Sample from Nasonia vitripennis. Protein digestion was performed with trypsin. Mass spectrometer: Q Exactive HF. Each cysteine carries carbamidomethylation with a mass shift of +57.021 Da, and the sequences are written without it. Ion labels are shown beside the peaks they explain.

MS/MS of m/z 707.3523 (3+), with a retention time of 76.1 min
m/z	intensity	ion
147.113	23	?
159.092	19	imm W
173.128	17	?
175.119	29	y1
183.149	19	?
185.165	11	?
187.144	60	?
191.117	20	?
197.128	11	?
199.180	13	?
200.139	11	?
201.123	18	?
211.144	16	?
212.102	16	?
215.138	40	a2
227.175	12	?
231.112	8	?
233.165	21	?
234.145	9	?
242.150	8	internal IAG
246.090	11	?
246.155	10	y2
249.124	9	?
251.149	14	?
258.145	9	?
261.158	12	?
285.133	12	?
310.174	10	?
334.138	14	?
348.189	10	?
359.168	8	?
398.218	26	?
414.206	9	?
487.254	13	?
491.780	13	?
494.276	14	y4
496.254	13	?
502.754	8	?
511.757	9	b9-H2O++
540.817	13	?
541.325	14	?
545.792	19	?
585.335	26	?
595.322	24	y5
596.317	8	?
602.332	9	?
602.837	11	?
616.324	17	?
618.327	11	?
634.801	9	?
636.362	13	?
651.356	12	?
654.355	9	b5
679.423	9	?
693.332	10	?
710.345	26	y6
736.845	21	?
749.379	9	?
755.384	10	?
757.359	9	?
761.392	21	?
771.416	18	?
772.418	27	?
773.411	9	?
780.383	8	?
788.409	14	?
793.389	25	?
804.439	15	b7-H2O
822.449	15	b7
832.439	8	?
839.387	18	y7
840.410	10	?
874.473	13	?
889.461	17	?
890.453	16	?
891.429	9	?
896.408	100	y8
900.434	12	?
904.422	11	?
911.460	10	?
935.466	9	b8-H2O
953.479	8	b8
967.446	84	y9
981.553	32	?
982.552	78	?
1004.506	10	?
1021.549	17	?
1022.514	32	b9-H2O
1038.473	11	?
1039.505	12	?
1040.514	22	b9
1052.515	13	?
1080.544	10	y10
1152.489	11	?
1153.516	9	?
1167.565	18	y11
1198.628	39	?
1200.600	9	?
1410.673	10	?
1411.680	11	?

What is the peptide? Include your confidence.
- ELKPWPAMSIAGEDTFTAR - 99%